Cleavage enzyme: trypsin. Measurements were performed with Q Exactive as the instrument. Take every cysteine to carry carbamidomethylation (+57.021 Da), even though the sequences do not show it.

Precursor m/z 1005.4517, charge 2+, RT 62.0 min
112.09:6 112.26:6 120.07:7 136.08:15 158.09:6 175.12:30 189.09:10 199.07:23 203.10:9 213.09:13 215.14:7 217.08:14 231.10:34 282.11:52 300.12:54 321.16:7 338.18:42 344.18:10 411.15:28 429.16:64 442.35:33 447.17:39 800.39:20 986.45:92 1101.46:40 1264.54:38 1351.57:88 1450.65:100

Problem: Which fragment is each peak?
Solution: 175.12 is y1, 338.18 is y2, 800.39 is y6, 986.45 is y8, 1101.46 is y9, 1264.54 is y10, 1351.57 is y11, 1450.65 is y12, 217.08 is b2, 447.17 is b4, 158.09 is y1-NH3, 321.16 is y2-NH3, 199.07 is b2-H2O, 300.12 is b3-H2O, 429.16 is b4-H2O, 189.09 is a2, 203.10 is internal TT, 213.09 is internal TE-H2O, 231.10 is internal TE, 344.18 is internal TEI, 112.09 is immonium R-NH3, 136.08 is immonium Y

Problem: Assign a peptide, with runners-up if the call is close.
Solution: DTTEIVSYDGEYGLEYR [99%]

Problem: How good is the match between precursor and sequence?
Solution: -0.7 ppm, based on a calculated m/z of 1005.4524.

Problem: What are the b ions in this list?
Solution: b2 and b4.